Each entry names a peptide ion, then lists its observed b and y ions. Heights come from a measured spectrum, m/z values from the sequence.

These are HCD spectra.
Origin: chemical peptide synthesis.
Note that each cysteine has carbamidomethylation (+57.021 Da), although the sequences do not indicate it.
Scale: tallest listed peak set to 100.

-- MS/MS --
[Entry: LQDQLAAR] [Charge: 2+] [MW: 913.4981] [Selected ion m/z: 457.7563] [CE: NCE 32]
Ion m/z      intensity    Ion
175.119      9            y1
242.150      17           b2
246.156      8            y2
279.672      1            y5^2
317.193      20           y3
357.177      8            b3
401.214      2            y7^2
430.277      16           y4
485.235      1            b4
558.336      31           y5
669.357      1            b6
673.363      100          y6
801.421      19           y7

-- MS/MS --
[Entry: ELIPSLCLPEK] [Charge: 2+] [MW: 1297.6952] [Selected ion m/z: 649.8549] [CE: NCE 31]
Ion m/z      intensity    Ion
147.113      3            y1
243.134      66           b2
276.155      2            y2
356.218      4            b3
373.208      28           y3
453.271      1            b4
472.250      42           y8^2
486.292      6            y4
528.792      4            y9^2
540.303      1            b5
646.323      9            y5
759.407      7            y6
813.417      1            b7
846.439      12           y7
926.502      1            b8
943.492      100          y8
1056.576     6            y9

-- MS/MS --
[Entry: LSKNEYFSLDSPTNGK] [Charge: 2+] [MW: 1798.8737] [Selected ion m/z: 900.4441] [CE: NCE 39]
Ion m/z      intensity    Ion
147.113      23           y1
201.123      26           b2
204.134      52           y2
318.177      67           y3
419.225      26           y4
443.261      15           b4
516.278      100          y5
572.304      8            b5
603.310      62           y6
718.337      22           y7
831.421      14           y8
918.453      23           y9
1065.521     21           y10
1228.584     6            y11

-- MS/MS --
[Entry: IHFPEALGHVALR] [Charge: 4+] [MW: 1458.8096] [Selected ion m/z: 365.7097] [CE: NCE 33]
Ion m/z      intensity    Ion
175.119      27           y1
199.613      1            b3^2
218.134      1            y6^3
229.658      1            y4^2
248.139      1            b4^2
251.150      73           b2
255.829      1            y7^3
288.203      7            y2
298.187      51           y5^2
312.661      1            b5^2
326.698      45           y6^2
354.873      1            y10^3
359.240      55           y3
383.240      20           y7^2
398.219      100          b3
418.759      11           y8^2
458.309      81           y4
495.271      1            b4
531.806      1            y10^2
595.367      12           y5
624.314      4            b5
652.389      38           y6
695.351      1            b6
765.473      3            y7
836.510      1            y8
965.553      1            y9

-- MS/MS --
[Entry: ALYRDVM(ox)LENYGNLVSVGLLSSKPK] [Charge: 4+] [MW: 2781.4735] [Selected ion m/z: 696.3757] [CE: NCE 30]
Ion m/z      intensity    Ion
147.113      24           y1
185.128      29           b2
244.166      43           y2
339.210      4            y10^3
359.698      3            b6^2
372.261      4            y3
433.215      59           b7^2
459.293      11           y4
489.758      16           b8^2
504.293      4            b4
508.311      5            y10^2
546.325      41           y5
554.279      6            b9^2
557.845      9            y11^2
611.300      5            b10^2
614.387      6            y12^2
619.320      18           b5
659.409      31           y6
671.409      7            y13^2
692.832      20           b11^2
699.919      55           y14^2
718.388      52           b6
781.451      47           y15^2
829.514      75           y8
834.906      7            b14^2
838.473      83           y16^2
865.424      100          b7
866.791      11           y23^3
902.994      25           y17^2
904.486      13           y24^3
928.583      18           y9
959.536      20           y18^2
978.508      37           b8
1015.615     97           y10
1107.550     20           b9
1114.683     45           y11
1221.593     7            b10
1227.767     7            y12

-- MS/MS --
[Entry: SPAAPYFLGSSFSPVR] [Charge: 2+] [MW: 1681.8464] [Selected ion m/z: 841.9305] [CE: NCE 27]
Ion m/z      intensity    Ion
175.119      2            y1
185.092      10           b2
256.129      63           b3
327.166      68           b4
371.240      5            y3
424.219      3            b5
458.272      4            y4
548.793      1            y10^2
587.282      4            b6
605.341      3            y5
630.325      1            y11^2
678.851      38           y12^2
692.373      5            y6
714.370      14           y13^2
734.351      5            b7
749.888      1            y14^2
779.405      7            y7
798.414      5            y15^2
836.426      36           y8
847.435      6            b8
904.456      1            b9
949.510      19           y9
991.488      1            b10
1096.579     14           y10
1225.589     1            b12
1259.642     7            y11
1312.621     1            b13
1356.695     100          y12
1427.732     7            y13
1498.769     5            y14
1508.742     1            b15

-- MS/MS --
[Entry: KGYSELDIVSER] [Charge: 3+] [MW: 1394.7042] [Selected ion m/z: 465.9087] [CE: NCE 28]
Ion m/z      intensity    Ion
175.119      9            y1
186.124      1            b2
196.100      1            y3^2
245.635      8            y4^2
283.134      1            b5^2
302.177      4            y5^2
304.162      6            y2
339.676      2            b6^2
349.187      3            b3
359.690      1            y6^2
391.194      96           y3
397.190      3            b7^2
416.232      1            y7^2
436.219      2            b4
453.732      1            b8^2
490.262      100          y4
546.782      1            b10^2
565.262      31           b5
603.346      22           y5
678.346      13           b6
718.373      19           y6
793.373      75           b7
831.457      1            y7
906.457      26           b8
1005.525     1            b9

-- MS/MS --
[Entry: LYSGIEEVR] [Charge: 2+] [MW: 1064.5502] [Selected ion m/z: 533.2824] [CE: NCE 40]
Ion m/z      intensity    Ion
175.119      58           y1
274.187      31           y2
277.155      13           b2
403.230      11           y3
421.208      3            b4
532.273      17           y4
645.357      6            y5
702.378      26           y6
789.410      100          y7
952.473      20           y8

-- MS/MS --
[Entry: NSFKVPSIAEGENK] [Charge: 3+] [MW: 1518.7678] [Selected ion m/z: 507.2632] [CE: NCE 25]
Ion m/z      intensity    Ion
147.113      4            y1
202.082      11           b2
261.156      11           y2
288.635      1            y5^2
324.153      19           y6^2
337.187      3            b6^2
349.151      5            b3
380.695      9            y7^2
380.703      9            b7^2
390.198      1            y3
437.245      4            b8^2
447.220      47           y4
472.738      15           y9^2
477.246      3            b4
522.272      1            y10^2
576.262      50           y5
586.320      6            y11^2
647.299      100          y6
659.854      18           y12^2
703.370      12           y13^2
760.384      50           y7
760.399      50           b7
847.416      7            y8
873.483      18           b8
944.468      25           y9
1043.537     6            y10

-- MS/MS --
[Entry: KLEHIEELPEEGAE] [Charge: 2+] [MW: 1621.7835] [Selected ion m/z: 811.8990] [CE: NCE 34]
Ion m/z      intensity    Ion
148.060      77           y1
219.098      35           y2
242.186      3            b2
276.119      8            y3
371.229      7            b3
405.162      16           y4
440.232      14           b7^2
496.774      18           b8^2
508.288      20           b4
534.204      2            y5
545.301      13           b9^2
609.822      10           b10^2
621.372      25           b5
631.257      56           y6
674.343      7            b11^2
702.854      9            b12^2
738.372      5            b13^2
744.341      5            y7
750.414      15           b6
879.457      44           b7
992.541      100          b8
1089.594     3            b9
1218.636     11           b10
1347.679     5            b11

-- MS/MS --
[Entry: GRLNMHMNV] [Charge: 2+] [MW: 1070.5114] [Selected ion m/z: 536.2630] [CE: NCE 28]
Ion m/z      intensity    Ion
118.086      1            y1
214.130      1            b2
232.129      21           y2
355.182      91           b6^2
363.170      14           y3
420.702      48           b7^2
441.257      4            b4
477.723      100          b8^2
500.229      10           y4
507.752      1            y8^2
572.297      29           b5
631.269      2            y5
709.356      69           b6
840.397      26           b7
858.396      3            y7
954.440      2            b8

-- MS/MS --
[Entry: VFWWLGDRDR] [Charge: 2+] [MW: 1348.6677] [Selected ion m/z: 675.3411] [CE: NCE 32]
Ion m/z      intensity    Ion
175.119      100          y1
247.144      34           b2
290.146      12           y2
366.193      7            y6^2
433.223      45           b3
446.247      36           y3
459.233      17           y7^2
552.273      80           y8^2
561.274      2            y4
618.295      17           y5
619.303      20           b4
625.807      45           y9^2
731.379      15           y6
732.387      8            b5
904.435      4            b7
917.459      15           y7
1060.536     3            b8
1175.563     57           b9

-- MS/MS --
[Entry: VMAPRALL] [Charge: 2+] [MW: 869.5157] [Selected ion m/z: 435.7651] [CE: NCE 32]
Ion m/z      intensity    Ion
132.102      4            y1
231.116      20           b2
245.186      1            y2
285.192      3            y5^2
302.153      2            b3
313.676      1            b6^2
320.711      1            y6^2
386.231      1            y7^2
472.324      4            y4
555.307      1            b5
569.377      49           y5
626.344      2            b6
640.414      100          y6
739.428      2            b7
771.455      44           y7